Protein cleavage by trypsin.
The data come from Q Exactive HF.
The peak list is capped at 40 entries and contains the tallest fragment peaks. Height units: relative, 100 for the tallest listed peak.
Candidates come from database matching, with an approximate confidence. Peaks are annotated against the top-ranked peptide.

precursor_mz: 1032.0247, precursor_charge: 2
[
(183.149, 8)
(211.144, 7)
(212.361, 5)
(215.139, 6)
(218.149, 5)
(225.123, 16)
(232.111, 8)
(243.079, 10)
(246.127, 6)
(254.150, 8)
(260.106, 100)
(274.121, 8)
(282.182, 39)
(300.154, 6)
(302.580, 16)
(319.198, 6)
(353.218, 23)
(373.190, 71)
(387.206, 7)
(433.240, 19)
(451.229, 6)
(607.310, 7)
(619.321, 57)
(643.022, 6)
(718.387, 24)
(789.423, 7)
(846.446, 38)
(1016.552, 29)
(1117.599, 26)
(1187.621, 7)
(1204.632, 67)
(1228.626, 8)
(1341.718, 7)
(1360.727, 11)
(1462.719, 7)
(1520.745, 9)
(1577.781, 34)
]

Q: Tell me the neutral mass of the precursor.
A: It comes to 2062.035 Da, via (m/z − 1.00728) × 2.

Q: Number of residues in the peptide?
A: 20 residues in total.

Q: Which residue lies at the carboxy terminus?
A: Lysine (K).

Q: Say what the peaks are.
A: 218.149 -> y2+ +AK, 319.198 -> y3+ +T, 433.240 -> y4+ +N, 619.321 -> y5+ +W, 718.387 -> y6+ +V, 789.423 -> y7+ +A, 846.446 -> y8+ +G, 1016.552 -> y10+ +GL, 1117.599 -> y11+ +T, 1204.632 -> y12+ +S, 1360.727 -> y14+ +GV, 1520.745 -> y15+ +C[Carbamidomethyl], 1577.781 -> y16+ +G, 260.106 -> b2+ +VC[Carbamidomethyl], 373.190 -> b3+ +L, 232.111 -> a2+, 246.127 -> int(C[Carbamidomethyl]L-CO), 274.121 -> int(C[Carbamidomethyl]L), 387.206 -> int(C[Carbamidomethyl]LL)

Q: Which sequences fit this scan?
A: VC[Carbamidomethyl]LLGC[Carbamidomethyl]GVSTGLGAVWNTAK
Certainty: 99%
Competing matches: none found

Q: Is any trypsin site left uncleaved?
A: Missed sites: 0.

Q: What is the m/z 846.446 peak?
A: What appears at m/z 846.446 is y8+, namely the last 8 residues (GAVWNTAK), charge 1+.

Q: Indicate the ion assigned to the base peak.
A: The ion at m/z 260.106 is b2+, corresponding to the first 2 residues (VC), charge 1+.